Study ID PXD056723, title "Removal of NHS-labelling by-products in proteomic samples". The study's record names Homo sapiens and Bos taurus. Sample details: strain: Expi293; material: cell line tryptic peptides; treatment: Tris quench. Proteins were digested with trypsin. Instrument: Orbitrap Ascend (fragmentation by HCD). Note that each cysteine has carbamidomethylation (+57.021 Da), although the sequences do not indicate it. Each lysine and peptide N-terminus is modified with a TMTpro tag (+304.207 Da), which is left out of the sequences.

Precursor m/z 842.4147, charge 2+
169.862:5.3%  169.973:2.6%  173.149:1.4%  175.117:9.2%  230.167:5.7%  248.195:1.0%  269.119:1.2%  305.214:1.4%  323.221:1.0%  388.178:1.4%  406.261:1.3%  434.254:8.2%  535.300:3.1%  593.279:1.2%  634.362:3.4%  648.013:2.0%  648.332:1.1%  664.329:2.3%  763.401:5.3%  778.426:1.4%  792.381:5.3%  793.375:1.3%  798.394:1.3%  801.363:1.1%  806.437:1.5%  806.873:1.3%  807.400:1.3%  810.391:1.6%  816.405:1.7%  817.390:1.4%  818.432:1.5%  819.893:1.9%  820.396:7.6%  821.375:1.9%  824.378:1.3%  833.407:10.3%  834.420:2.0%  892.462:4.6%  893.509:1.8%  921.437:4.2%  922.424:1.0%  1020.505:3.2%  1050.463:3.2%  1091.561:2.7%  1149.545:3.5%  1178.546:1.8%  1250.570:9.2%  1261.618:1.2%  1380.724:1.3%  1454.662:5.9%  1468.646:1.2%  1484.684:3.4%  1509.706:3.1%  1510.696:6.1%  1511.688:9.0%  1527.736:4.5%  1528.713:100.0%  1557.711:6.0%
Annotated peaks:
y1 175.117
y5 593.279
y6 664.329
y7 792.381
y8 921.437
y9 1050.463
y10 1149.545
y11 1250.570
b1 434.254
b2 535.300
b3 634.362
b4 763.401
b5 892.462
b6 1020.505
b7 1091.561
b11 1509.706
y3-NH3 388.178
b9-H2O 1261.618
a1 406.261
parent-H2O^2+ 833.407
intact tag 305.214
Potential peptides:
1. ETVEEQASTTER: confident
Formula: C62[13C]7H115N17[15N]2O29; Precursor error: -8.0 ppm; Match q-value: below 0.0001; Measured neutral mass: 1682.815 Da; Stretches of unproven order: S8-E11